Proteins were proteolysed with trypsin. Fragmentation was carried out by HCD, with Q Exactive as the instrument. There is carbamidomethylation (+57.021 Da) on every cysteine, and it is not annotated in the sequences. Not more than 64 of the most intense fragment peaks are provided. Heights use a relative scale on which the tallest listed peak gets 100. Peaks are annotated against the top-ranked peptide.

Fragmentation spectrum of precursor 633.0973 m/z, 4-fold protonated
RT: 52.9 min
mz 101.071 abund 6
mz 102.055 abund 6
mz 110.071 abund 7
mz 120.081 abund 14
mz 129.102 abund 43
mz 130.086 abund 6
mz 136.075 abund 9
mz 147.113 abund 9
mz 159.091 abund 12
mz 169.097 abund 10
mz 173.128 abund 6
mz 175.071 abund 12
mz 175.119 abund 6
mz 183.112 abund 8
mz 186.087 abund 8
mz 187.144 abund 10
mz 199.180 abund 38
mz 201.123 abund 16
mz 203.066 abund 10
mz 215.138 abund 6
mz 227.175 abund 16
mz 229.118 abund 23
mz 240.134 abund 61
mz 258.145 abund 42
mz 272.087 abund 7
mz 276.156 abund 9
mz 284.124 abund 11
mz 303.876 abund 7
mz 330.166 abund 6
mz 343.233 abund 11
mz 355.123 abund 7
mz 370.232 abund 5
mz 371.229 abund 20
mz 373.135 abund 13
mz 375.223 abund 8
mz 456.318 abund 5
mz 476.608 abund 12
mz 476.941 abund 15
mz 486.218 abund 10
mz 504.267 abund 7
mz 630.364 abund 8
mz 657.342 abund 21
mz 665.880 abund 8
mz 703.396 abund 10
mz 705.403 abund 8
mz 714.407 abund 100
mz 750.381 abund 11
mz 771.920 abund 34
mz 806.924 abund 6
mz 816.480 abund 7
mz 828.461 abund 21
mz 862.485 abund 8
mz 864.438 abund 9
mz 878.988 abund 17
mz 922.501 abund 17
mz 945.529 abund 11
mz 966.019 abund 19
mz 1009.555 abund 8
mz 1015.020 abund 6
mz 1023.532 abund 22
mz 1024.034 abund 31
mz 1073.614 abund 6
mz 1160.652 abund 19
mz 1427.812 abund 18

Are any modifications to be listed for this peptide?
No reportable modification.

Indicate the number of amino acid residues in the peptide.
Residue count: 24.

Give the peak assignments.
  147.113 y1+ +K
  276.156 y2+ +E
  375.223 y3+ +V
  504.267 y4+ +E
  703.396 y6+ +AK
  816.480 y7+ +L
  945.529 y8+ +E
  1073.614 y9+ +K
  1160.652 y10+ +S
  630.364 y11++ +V
  665.880 y12++ +A
  1427.812 y13+ +P
  714.407 y13++
  476.608 y13+++
  771.920 y14++ +D
  828.461 y15++ +I
  878.988 y16++ +T
  922.501 y17++ +S
  966.019 y18++ +S
  1023.532 y19++ +D
  258.145 b3+ +GSL
  371.229 b4+ +L
  129.102 y1-H2O+
  130.086 y1-NH3+
  705.403 y13-H2O++
  1015.020 y19-NH3++
  240.134 b3-H2O+
  343.233 a4+
  169.097 int PA
  173.128 int SL-CO
  175.071 int SS
  183.112 int SL-H2O
  187.144 int TI-CO
  199.180 int LL-CO
  201.123 int SL
  203.066 int DS
  215.138 int TI
  227.175 int LL
  229.118 int ID
  284.124 int DPA
  330.166 int TID
  102.055 imm. E
  476.941 y13+++ isotope
  1024.034 y19++ isotope

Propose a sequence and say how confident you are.
GSLLIDSSTIDPAVSKELAKEVEK
Certainty: 99%
Other possibilities: none close

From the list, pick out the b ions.
b3 and b4.

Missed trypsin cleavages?
2, namely after K16 and K20.

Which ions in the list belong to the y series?
y1, y2, y3, y4, y6, y7, y8, y9, y10, y11, y12, y13, y14, y15, y16, y17, y18 and y19.

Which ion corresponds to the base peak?
The peak at m/z 714.407 is y13++: the last 13 residues (PAVSKELAKEVEK), charge 2+.